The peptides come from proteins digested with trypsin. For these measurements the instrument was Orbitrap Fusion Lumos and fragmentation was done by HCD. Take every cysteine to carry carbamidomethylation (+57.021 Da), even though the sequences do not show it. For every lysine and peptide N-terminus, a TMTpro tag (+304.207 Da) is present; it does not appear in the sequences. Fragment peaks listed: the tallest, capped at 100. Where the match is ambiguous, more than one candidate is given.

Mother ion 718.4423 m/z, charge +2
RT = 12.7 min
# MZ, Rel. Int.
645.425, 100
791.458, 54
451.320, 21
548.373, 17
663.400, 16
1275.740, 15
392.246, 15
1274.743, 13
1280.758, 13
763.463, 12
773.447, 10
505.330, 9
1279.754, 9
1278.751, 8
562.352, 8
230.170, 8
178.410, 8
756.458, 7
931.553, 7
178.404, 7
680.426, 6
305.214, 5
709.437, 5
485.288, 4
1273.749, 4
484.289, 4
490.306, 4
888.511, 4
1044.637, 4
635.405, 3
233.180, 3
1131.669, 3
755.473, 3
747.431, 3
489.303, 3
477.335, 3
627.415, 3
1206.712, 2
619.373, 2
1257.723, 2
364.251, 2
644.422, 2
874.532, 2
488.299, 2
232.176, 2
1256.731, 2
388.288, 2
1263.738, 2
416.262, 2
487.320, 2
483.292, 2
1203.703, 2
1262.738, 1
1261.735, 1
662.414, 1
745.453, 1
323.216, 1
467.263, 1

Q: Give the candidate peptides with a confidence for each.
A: SLGTQPPK
Probability correct: 99%

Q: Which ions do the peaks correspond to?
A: y1 (451.320) | y2 (548.373) | y3 (645.425) | y5 (874.532) | y6 (931.553) | y7 (1044.637) | b1 (392.246) | b2 (505.330) | b3 (562.352) | b4 (663.400) | b5 (791.458) | b6 (888.511) | y3-H2O (627.415) | y4-H2O (755.473) | y4-NH3 (756.458) | b2-H2O (487.320) | b5-H2O (773.447) | a1 (364.251) | a2 (477.335) | a4 (635.405) | a5 (763.463) | precursor-H2O²⁺ (709.437) | whole tag (305.214)

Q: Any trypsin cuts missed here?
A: None.

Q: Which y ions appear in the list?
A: y1, y2, y3, y5, y6 and y7.

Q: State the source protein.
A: Nucleolar and coiled-body phosphoprotein 1 (NOLC1, Q14978), residues 303 to 310.